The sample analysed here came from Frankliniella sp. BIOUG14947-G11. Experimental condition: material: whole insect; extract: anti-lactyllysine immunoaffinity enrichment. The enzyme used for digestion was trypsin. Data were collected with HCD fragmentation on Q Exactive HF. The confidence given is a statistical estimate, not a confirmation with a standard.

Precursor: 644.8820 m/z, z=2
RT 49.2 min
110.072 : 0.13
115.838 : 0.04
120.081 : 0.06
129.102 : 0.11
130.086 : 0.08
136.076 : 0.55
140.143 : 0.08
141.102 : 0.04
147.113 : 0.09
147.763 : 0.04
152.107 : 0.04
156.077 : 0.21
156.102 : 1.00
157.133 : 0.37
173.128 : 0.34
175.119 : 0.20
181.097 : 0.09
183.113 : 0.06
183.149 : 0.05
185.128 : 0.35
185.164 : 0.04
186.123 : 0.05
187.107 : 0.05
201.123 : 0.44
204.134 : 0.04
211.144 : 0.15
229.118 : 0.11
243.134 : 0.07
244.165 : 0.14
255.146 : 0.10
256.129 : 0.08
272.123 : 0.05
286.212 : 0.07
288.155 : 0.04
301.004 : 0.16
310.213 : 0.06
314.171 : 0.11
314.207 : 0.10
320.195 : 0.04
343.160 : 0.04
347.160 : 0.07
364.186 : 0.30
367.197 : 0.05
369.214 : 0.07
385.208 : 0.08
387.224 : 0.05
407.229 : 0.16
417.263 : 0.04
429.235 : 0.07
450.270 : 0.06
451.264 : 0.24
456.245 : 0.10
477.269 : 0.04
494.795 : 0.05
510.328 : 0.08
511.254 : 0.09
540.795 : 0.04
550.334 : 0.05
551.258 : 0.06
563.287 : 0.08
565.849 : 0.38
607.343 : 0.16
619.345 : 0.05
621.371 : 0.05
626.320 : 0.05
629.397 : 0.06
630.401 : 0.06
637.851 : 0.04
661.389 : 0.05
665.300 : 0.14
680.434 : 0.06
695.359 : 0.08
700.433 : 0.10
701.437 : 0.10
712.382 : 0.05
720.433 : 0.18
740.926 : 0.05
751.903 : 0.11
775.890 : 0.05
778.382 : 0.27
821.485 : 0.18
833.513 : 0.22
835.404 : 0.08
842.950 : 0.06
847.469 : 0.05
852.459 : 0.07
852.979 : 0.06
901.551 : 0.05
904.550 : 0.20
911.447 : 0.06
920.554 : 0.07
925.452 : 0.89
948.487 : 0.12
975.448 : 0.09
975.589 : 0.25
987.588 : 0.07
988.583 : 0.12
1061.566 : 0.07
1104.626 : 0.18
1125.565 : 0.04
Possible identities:
- ALEAALIK(+72.02)YPK [very likely]
Chemical formula: C61H101N13O17
Precursor mass error: +4.3 ppm
Share of listed intensity explained: 28%
Backbone bonds with an ion: 9 of 10
Order taken from the database: A1-L2
Ions assigned: 147.113 y1, 244.165 y2, 407.229 y3, 607.343 y4, 720.433 y5, 833.513 y6, 417.263 y6^2+, 904.550 y7, 975.589 y8, 1104.626 y9, 185.128 b2, 314.171 b3, 385.208 b4, 456.245 b5, 129.102 y1-18, 130.086 y1-17, 367.197 b4-18, 157.133 a2, 272.123 internal EAA, 477.269 internal IK(+72.02)Y, 136.076 immonium Y